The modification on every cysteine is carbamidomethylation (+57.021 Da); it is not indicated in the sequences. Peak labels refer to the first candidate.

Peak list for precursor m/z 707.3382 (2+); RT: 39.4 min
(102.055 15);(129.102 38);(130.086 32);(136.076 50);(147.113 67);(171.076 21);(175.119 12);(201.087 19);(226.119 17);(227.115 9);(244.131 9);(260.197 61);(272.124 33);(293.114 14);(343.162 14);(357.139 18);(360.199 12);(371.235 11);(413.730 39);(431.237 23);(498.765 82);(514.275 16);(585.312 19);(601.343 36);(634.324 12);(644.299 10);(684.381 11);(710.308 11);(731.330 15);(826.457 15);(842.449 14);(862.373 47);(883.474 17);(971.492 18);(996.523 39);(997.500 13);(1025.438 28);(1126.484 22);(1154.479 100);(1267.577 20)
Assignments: 1154.479 -> b10; 147.113 -> y1; 260.197 -> y2; 136.076 -> imm(Y); 862.373 -> b8; 129.102 -> y1-H2O; 272.124 -> int. AEA; 130.086 -> y1-NH3; 1025.438 -> b9; 1126.484 -> a10; 201.087 -> int. AE; 102.055 -> imm(E); 731.330 -> b7; 293.114 -> int. YQ(deam); 644.299 -> b6; 227.115 -> b2-NH3
Putative IDs:
#1 SRAEAESMYQ(deam)IK - 99%
PTMs: deamidation on Q10 | Elemental formula: C59H96N16O22S | Calculated monoisotopic mass: 1412.6606 Da | Explained intensity: 53% | Cleavages seen: 6 of 11 | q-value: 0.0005 | Source protein: Keratin, type II cytoskeletal 8 (KRT8, P05787) | Residues: 274-285 | Observed mass: 1412.662 Da | Residues the ladder does not order: S1-E6

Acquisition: The study's record names Homo sapiens and Mus musculus. Sample details: material: pancreatic islets. Enzymatic digestion was performed using trypsin. Fragment spectra were generated by HCD and measured on Q Exactive.